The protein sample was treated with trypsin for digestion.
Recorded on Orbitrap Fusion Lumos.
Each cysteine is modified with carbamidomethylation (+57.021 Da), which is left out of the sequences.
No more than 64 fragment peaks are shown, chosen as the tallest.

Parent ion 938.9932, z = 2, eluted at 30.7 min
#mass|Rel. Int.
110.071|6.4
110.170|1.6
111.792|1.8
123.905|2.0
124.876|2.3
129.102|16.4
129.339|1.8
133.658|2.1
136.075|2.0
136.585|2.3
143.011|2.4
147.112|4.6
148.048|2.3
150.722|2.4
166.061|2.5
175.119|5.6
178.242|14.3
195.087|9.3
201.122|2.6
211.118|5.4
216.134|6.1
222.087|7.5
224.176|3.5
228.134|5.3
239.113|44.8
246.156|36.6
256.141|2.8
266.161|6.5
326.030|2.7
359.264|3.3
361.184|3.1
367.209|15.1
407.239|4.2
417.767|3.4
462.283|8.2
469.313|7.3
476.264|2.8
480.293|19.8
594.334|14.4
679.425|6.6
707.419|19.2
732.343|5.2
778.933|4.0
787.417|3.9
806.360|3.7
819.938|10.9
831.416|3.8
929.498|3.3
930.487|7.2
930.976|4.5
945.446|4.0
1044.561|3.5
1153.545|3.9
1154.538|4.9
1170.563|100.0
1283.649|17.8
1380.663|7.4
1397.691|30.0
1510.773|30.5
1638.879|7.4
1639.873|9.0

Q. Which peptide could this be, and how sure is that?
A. THKLNLPQNVNAWDAR, almost certain, 99%

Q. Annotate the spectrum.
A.
m/z 110.071: immonium H
m/z 175.119: y_1
m/z 211.118: a_2
m/z 228.134: LN internal
m/z 239.113: b_2
m/z 246.156: y_2
m/z 266.161: HK internal
m/z 361.184: y_3
m/z 367.209: b_3
m/z 462.283: b_4-H2O
m/z 469.313: KLNL internal
m/z 480.293: b_4
m/z 594.334: b_5
m/z 679.425: a_6
m/z 707.419: b_6
m/z 732.343: y_6
m/z 819.938: y_14^2
m/z 831.416: y_7
m/z 930.487: precursor-NH3^2
m/z 945.446: y_8
m/z 1153.545: y_10-NH3
m/z 1170.563: y_10
m/z 1283.649: y_11
m/z 1380.663: y_12-NH3
m/z 1397.691: y_12
m/z 1510.773: y_13
m/z 1638.879: y_14
m/z 1639.873: y_14 isotope

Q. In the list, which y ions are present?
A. y1, y2, y3, y6, y7, y8, y10, y11, y12, y13 and y14.

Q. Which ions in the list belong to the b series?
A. b2, b3, b4, b5 and b6.

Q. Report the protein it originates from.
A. TonB-dependent receptor (CTM58_08615, A0A2M8TW07), residues 221 to 236; the same sequence is also encoded elsewhere (other genes: 12).